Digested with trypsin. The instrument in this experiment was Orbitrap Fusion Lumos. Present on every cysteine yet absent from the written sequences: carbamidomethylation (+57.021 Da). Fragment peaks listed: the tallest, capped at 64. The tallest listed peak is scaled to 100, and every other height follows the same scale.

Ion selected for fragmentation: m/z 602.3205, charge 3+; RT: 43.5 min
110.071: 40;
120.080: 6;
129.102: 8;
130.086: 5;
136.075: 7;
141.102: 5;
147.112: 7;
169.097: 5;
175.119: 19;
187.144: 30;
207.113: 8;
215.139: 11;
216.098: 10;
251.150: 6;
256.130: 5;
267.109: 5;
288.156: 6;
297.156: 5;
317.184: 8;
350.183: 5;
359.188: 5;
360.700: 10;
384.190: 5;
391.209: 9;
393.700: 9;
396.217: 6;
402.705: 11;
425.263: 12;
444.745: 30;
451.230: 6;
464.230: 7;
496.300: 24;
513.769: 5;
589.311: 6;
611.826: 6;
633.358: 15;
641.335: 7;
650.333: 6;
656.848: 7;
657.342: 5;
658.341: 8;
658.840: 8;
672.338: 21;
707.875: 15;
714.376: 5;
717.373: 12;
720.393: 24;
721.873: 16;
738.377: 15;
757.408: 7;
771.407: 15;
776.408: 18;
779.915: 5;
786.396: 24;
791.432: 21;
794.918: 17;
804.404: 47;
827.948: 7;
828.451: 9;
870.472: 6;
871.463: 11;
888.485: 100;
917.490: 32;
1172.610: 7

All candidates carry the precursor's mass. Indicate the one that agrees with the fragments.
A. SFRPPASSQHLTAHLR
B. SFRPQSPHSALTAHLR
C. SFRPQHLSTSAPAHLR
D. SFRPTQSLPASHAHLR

(D)
Totals of matched b and y ions: 5 for A, 5 for B, 5 for C and 20 for D.

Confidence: probable, 90%
Ions assigned: 175.119 [y1], 425.263 [y3], 496.300 [y4], 633.358 [y5], 317.184 [y5 2+], 720.393 [y6], 360.700 [y6 2+], 791.432 [y7], 396.217 [y7 2+], 888.485 [y8], 444.745 [y8 2+], 707.875 [y13 2+], 391.209 [b3], 589.311 [b5], 717.373 [b6], 359.188 [b6 2+], 804.404 [b7], 402.705 [b7 2+], 917.490 [b8], 1172.610 [b11], 870.472 [y8-H2O], 871.463 [y8-NH3], 350.183 [b6-H2O 2+], 786.396 [b7-H2O], 393.700 [b7-H2O 2+], 207.113 [a2], 776.408 [a7], 141.102 [int. PA-CO], 169.097 [int. PA], 216.098 [int. QS], 251.150 [int. HL], 256.130 [int. PAS], 464.230 [int. PASHA], 110.071 [imm(H)], 120.080 [imm(F)]